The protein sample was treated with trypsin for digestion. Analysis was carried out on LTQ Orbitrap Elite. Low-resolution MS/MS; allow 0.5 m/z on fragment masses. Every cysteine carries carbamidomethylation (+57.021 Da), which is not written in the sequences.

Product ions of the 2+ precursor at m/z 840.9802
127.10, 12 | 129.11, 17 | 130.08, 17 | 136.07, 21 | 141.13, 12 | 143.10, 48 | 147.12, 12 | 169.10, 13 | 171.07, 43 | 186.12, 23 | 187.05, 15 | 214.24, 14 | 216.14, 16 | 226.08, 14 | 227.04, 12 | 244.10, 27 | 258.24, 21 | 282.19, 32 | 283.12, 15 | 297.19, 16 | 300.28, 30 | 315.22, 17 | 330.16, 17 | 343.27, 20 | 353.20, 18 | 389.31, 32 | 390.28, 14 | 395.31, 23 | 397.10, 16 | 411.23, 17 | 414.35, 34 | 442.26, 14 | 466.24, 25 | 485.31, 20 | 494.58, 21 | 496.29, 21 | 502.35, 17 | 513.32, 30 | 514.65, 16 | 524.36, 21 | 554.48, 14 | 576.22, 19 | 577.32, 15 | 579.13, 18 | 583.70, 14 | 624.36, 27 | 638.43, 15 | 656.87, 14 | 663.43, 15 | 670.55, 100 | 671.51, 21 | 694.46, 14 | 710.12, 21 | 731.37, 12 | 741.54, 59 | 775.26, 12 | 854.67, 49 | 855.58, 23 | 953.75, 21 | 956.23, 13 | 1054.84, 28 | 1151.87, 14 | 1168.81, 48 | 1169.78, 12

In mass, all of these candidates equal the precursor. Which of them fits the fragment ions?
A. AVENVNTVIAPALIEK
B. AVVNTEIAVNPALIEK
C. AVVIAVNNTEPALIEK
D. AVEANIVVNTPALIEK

Answer: A (AVENVNTVIAPALIEK).

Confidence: 99%
Matched peaks:
670.55 → y6
741.54 → y7
854.67 → y8
1168.81 → y11
143.10 → a2
171.07 → b2
414.35 → b4
282.19 → b3-H2O
389.31 → y3
513.32 → b5
300.28 → b3
1054.84 → y10
855.58 → y8 iso1
671.51 → y6 iso1
953.75 → y9
258.24 → y2-H2O
496.29 → b5-NH3
502.35 → y4
1169.78 → y11 iso1
147.12 → y1